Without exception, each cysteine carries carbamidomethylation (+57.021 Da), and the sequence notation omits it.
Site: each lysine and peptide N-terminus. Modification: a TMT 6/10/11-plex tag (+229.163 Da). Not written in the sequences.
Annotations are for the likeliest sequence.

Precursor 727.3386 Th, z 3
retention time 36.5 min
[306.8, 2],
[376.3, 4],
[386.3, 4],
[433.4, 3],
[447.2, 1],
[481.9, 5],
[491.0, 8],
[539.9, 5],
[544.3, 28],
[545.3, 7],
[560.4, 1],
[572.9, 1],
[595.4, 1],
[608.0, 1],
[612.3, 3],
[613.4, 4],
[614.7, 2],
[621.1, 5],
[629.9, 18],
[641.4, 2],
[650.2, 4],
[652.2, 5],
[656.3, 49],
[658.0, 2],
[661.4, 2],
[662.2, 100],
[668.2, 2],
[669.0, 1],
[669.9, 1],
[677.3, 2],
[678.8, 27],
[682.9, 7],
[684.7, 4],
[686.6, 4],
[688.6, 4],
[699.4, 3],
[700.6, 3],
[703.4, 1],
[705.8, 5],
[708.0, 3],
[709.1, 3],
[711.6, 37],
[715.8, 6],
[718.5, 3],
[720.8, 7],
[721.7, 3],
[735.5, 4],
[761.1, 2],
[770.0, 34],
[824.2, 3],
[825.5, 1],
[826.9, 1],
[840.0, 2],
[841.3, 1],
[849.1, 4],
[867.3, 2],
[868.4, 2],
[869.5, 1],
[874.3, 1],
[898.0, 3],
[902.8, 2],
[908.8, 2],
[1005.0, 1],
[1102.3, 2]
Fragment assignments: 376.3: y1 +K | 544.3: y3 +PA | 711.6: y4 +S[Phospho] | 898.0: y13 2+ | 386.3: b1 +R | 539.9: b7 2+ | 678.8: b9 2+ +YD | 735.5: b10 2+ +L | 613.4: y4-H3PO4 | 849.1: y13-H3PO4 2+ | 433.4: b6-H3PO4 2+ | 491.0: b7-H3PO4 2+ | 629.9: b9-H3PO4 2+ | 686.6: b10-H3PO4 2+ | 770.0: b11-H3PO4 2+ | 545.3: y3 isotope
Sequence: RPEPSS[Phospho]DYDLS[Phospho]PAK
Estimated confidence: tentative, 50%
Could also be: RPEPS[Phospho]SDYDLS[Phospho]PAK (tentative, 50%)
The doubt is over which residue is modified.
Organism: Homo sapiens

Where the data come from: Taxonomy: Homo sapiens. Sample conditions: strain: HEK293T; material: cells; extract: phosphopeptide enrichment (Fe-NTA); fraction: 4. Peptides were generated by digestion with trypsin. The instrument in this experiment was Orbitrap Fusion Lumos; ions were fragmented by CID. The fragment scans are low resolution (about ±0.5 m/z).